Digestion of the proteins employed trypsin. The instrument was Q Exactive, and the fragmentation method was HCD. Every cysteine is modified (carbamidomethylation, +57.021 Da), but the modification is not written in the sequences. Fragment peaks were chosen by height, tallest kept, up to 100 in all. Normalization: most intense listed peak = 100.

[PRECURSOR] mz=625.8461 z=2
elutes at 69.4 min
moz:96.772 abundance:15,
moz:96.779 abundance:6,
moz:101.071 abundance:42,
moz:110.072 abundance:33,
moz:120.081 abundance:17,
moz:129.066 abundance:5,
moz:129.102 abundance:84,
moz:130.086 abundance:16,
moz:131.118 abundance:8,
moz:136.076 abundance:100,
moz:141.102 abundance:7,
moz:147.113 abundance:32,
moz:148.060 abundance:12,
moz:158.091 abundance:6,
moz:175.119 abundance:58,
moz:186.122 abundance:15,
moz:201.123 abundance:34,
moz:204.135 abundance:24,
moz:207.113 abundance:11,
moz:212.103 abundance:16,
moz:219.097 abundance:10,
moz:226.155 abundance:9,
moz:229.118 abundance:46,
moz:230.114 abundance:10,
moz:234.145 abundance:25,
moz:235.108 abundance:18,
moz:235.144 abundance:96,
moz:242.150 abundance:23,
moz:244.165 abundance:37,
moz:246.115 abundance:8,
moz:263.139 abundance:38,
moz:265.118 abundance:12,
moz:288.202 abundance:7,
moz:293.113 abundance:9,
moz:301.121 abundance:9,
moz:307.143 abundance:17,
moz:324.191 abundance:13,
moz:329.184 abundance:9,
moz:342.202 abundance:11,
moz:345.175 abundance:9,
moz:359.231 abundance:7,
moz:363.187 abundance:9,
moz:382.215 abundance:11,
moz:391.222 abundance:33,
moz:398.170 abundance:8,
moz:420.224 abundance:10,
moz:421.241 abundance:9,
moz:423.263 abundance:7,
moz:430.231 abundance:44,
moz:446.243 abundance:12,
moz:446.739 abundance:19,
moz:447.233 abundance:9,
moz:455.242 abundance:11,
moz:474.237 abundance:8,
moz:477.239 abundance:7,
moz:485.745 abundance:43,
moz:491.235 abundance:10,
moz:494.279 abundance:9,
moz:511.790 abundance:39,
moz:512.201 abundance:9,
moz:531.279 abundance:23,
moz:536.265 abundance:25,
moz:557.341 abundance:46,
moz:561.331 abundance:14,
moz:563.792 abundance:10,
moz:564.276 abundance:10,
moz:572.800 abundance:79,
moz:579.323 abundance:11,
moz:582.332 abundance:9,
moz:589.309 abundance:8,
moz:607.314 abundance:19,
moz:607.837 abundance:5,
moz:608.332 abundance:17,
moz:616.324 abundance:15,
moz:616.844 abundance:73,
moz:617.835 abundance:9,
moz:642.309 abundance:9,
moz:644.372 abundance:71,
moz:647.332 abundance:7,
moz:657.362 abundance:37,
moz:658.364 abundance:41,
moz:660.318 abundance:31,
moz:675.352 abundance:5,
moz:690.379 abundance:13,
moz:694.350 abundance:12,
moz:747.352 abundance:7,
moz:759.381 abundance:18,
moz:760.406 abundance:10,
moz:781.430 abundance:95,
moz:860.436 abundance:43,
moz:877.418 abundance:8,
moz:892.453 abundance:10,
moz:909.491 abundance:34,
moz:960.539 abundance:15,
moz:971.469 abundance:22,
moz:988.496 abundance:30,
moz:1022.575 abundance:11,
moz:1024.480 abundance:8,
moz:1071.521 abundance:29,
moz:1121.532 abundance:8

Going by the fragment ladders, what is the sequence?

The precursor is at m/z 625.8461, its charge is 2+, and its neutral mass is 1249.678 Da.

y ions, from the C-terminus, starting at water plus a proton (19.018):
y1 175.119: +156.101 = R
y2 288.202: +113.083 = L/I
y ion 557.341: +269.139 = an open gap
y ion 644.372: +87.031 = S
y ion 781.430: +137.058 = H
y ion 909.491: +128.061 = Q
y ion 1022.575: +113.084 = L/I
From the last y ion to the intact peptide (MH+): 228.11 = possibly D + L/I, or E + V, or M + P (order not shown)

Here is the b series, read from the N-terminus and starting from a proton (1.007):
b2 229.118: +228.111 = possibly D + L/I, or E + V, or M + P (order not shown)
b3 342.202: +113.084 = L/I
b5 607.314: +265.112 = possibly H + Q (order not shown)
b6 694.350: +87.036 = S
b8 892.453: +198.103 = possibly P + T (order not shown)
Delta mass, final b ion to full peptide (MH+ minus water): 340.22 = an open gap

Across the two ladders, b 892.453 to the complement of y 288.202: 71.04 = A

So far the sequence reads <228.111>LQHS<198.103>ALR, with masses in place of the unread parts. Mass does not tell L from I, so L stands for either.

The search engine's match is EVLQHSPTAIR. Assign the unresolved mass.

228.111 Da is EV, whose residues add up to 228.111.
198.103 Da is PT, whose residues add up to 198.100.
The peptide's calculated mass is 1249.678 Da.

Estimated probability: 99%
Assigned peaks:
- y1, 175.119
- y2, 288.202
- y5, 557.341
- y6, 644.372
- y7, 781.430
- y7++, 391.222
- y8, 909.491
- y9, 1022.575
- y9++, 511.790
- y10++, 561.331
- b2, 229.118
- b3, 342.202
- b5, 607.314
- b6, 694.350
- b8, 892.453
- y1-NH3, 158.091
- y7-H2O++, 382.215
- y8-H2O++, 446.243
- y8-NH3++, 446.739
- b3-H2O, 324.191
- b5-H2O, 589.309
- a2, 201.123
- a5, 579.323
- prec-H2O++, 616.844
- imm Q, 101.071
- imm H, 110.072